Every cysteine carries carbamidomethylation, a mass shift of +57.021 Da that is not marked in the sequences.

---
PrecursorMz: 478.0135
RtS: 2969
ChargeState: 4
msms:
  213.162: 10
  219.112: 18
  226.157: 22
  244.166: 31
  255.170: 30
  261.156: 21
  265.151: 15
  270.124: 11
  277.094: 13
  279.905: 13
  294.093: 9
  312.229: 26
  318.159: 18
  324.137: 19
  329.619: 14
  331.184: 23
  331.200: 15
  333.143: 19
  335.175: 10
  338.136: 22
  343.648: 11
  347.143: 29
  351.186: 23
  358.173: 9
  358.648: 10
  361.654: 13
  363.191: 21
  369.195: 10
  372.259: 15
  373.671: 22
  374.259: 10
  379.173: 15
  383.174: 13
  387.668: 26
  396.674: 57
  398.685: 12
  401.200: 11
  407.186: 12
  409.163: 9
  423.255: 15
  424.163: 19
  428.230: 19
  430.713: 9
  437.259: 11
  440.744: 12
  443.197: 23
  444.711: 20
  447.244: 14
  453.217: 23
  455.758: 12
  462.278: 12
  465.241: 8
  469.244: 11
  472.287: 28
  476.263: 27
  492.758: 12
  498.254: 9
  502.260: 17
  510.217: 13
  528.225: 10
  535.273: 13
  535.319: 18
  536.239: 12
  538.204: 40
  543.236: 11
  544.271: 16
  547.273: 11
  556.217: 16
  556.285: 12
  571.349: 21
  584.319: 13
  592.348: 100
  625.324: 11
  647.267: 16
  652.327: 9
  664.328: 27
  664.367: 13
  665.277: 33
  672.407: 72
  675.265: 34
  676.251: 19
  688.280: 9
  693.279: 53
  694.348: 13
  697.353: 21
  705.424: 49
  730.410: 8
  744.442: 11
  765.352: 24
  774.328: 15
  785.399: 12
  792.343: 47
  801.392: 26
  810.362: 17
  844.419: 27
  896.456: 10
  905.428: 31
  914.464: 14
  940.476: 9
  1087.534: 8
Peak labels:
244.166: y2 +PK
372.259: y3 +K
535.319: y4 +Y
592.348: y5 +G
705.424: y6 +L
556.217: b4
693.279: b5 +H
347.143: b5^2
792.343: b6 +V
396.674: b6^2
905.428: b7 +I
453.217: b7^2
226.157: y2-H2O
437.259: y8-H2O^2
277.094: b2-H2O
424.163: b3-H2O
538.204: b4-H2O
675.265: b5-H2O
676.251: b5-NH3
338.136: b5-H2O^2
774.328: b6-H2O
387.668: b6-H2O^2
444.711: b7-NH3^2
1087.534: b9-H2O
544.271: b9-H2O^2
665.277: a5
536.239: int(HFNH)
Suggested sequence: (ac)-DHFNHVILSVLGYKPK
Match confidence: 90%
Could also be: -
Chemical formula: C90H137N23O23
Calculated mass: 1908.0258 Da
Share of listed intensity explained: 40%
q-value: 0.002
Order taken from the database: D1-N4, L8-V10, P15-K16

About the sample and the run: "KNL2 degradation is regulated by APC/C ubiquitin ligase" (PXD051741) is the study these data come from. Species: Arabidopsis thaliana. Sample details: extract: IgG bead affinity purification, in-gel tryptic digest. Proteins were proteolysed with trypsin. Measurements were performed with maXis as the instrument.